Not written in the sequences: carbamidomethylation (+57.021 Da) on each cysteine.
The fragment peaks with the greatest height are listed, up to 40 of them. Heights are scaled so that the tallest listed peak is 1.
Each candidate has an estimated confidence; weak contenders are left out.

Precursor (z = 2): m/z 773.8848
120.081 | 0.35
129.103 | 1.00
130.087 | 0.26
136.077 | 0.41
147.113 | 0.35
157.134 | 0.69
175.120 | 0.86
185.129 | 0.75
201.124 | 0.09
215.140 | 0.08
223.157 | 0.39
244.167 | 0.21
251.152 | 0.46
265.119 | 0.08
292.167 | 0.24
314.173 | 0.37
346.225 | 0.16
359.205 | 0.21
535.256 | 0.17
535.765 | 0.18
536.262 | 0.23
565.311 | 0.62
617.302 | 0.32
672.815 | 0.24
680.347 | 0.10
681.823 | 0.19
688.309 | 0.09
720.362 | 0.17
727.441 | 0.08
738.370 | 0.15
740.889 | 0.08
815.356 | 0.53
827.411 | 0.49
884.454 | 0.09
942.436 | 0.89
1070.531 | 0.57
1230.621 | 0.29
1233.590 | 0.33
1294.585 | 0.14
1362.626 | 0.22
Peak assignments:
120.081: immonium F
136.077: immonium Y
157.134: a2
175.120: y1
185.129: b2
292.167: YK internal
314.173: b3
535.765: y8^2
536.262: y8^2 isotope
565.311: y4
617.302: y9^2
672.815: y10-18^2
680.347: y5
681.823: y10^2
720.362: b6
738.370: y11^2
827.411: y6
942.436: y7
1070.531: y8
1233.590: y9
1362.626: y10
Candidates:
#1 ALEYKDFDKFDR | firm
Precursor error: +5.6 ppm | Matched intensity: 64% | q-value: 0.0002 | Observed mass: 1545.755 Da | Stretches of unproven order: K9-D11

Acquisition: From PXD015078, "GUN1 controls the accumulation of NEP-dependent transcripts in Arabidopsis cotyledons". The analysed material came from Arabidopsis thaliana. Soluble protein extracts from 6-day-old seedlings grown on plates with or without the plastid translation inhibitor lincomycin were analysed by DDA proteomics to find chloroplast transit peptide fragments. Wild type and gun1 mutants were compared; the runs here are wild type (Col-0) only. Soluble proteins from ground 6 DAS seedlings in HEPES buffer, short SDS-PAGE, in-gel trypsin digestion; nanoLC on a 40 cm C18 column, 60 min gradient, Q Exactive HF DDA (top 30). Experimental condition: strain: Col-0; genotype: wild type; material: seedlings (cotyledons); treatment: none (no lincomycin); time: 6 days after sowing; extract: soluble protein fraction. Digest: trypsin.